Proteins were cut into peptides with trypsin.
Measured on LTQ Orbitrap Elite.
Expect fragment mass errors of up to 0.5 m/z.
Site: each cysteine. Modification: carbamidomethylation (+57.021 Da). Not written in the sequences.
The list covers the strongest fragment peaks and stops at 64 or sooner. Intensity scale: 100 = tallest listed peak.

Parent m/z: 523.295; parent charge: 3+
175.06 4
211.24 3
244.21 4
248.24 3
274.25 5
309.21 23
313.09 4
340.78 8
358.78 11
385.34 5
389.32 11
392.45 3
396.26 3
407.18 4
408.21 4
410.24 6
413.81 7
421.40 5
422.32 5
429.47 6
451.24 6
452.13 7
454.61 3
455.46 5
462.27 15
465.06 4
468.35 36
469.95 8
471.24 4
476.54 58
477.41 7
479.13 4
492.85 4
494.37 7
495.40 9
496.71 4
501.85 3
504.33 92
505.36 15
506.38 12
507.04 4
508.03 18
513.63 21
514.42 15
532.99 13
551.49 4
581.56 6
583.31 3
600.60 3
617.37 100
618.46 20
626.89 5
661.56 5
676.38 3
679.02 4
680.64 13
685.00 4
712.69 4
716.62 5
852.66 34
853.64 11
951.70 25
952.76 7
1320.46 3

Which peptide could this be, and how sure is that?
#1 SPIAVIVGDVLDDVR, probability 0.99

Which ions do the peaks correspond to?
274.25 y2 | 389.32 y3 | 504.33 y4 | 617.37 y5 | 309.21 y5++ | 716.62 y6 | 358.78 y6++ | 494.37 y9++ | 600.60 y11++ | 468.35 b5 | 680.64 b7 | 340.78 b7++ | 852.66 b9 | 951.70 b10 | 476.54 b10++ | 532.99 b11++ | 505.36 y4 M+1 | 618.46 y5 M+1 | 853.64 b9 M+1 | 952.76 b10 M+1

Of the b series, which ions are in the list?
b5, b7, b9, b10 and b11.